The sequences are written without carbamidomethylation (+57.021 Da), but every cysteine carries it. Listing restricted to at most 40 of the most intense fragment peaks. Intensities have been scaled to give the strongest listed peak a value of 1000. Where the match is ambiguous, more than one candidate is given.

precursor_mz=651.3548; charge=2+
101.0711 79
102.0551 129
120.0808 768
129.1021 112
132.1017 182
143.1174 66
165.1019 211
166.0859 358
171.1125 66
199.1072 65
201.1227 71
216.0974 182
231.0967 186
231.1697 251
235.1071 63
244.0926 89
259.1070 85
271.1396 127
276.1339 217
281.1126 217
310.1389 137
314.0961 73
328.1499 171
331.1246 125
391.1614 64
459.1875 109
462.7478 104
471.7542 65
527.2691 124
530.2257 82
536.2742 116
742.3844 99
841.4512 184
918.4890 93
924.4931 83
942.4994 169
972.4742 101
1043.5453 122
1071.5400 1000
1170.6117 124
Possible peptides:
#1 VGNLSRDVTEVL (0.99)
Molecular formula: C55H96N16O20
Theoretical neutral mass: 1300.6987 Da
Explained intensity: 50%
Bond coverage: 7 of 11
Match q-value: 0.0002
Protein match: Nucleolysin TIAR (TIAL1, Q01085)
Location: 13-24
Organism: Homo sapiens
Ions assigned: 102.0551 imm(E), 129.1021 a2, 132.1017 y1, 201.1227 LS internal, 231.0967 TE internal, 231.1697 y2, 271.1396 b3, 462.7478 b9-H2O 2+, 471.7542 b9 2+, 527.2691 b10-H2O 2+, 536.2742 b10 2+, 742.3844 b7, 841.4512 b8, 918.4890 y8, 924.4931 b9-H2O, 942.4994 b9, 1043.5453 a10, 1071.5400 b10, 1170.6117 b11

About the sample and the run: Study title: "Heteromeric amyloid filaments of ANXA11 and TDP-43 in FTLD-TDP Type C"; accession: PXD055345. The sample originates from Homo sapiens. Digestion enzyme: chymotrypsin. MS2 spectra: HCD, acquired on Q Exactive Plus.